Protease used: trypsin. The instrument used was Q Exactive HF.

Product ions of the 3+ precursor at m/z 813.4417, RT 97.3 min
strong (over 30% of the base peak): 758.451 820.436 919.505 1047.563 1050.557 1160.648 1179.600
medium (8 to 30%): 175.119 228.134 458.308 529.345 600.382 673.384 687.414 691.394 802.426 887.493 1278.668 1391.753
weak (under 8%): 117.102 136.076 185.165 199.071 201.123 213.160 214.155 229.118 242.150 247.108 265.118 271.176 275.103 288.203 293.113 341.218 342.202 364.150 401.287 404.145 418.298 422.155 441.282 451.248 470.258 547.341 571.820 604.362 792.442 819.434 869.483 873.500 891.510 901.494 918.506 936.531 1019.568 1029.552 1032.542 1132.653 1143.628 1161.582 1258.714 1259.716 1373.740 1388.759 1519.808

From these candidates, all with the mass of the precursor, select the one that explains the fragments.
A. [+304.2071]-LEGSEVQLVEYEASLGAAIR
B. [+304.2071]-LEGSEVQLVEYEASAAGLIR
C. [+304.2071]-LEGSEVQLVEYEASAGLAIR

Option B: [+304.2071]-LEGSEVQLVEYEASAAGLIR.

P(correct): 99%
Annotation:
136.076,imm. Y
175.119,y1
185.165,int(LV-CO)
201.123,int(EV-CO)
213.160,int(LV)
214.155,int(QL-CO)
228.134,int(VQ)
229.118,int(EV)
242.150,int(QL)
265.118,int(EY-CO)
271.176,y2-NH3
275.103,int(EY-H2O)
288.203,y2
293.113,int(EY)
341.218,int(VQL)
342.202,int(LVE)
364.150,int(YEA)
401.287,y3
404.145,int(EYE-H2O)
418.298,b1
422.155,int(EYE)
441.282,y4-NH3
458.308,y4
470.258,int(EVQL)
529.345,y5
547.341,b2
600.382,y6
604.362,b3
673.384,b4-H2O
687.414,y7
691.394,b4
758.451,y8
792.442,a5
802.426,b5-H2O
820.436,b5
869.483,y9-H2O
887.493,y9
891.510,a6
901.494,b6-H2O
919.505,b6
1019.568,a7
1029.552,b7-H2O
1032.542,y10-H2O
1047.563,b7
1050.557,y10
1132.653,a8
1143.628,b8-NH3
1160.648,b8
1161.582,y11-H2O
1179.600,y11
1259.716,b9
1278.668,y12
1373.740,y13-H2O
1388.759,b10
1391.753,y13
1519.808,y14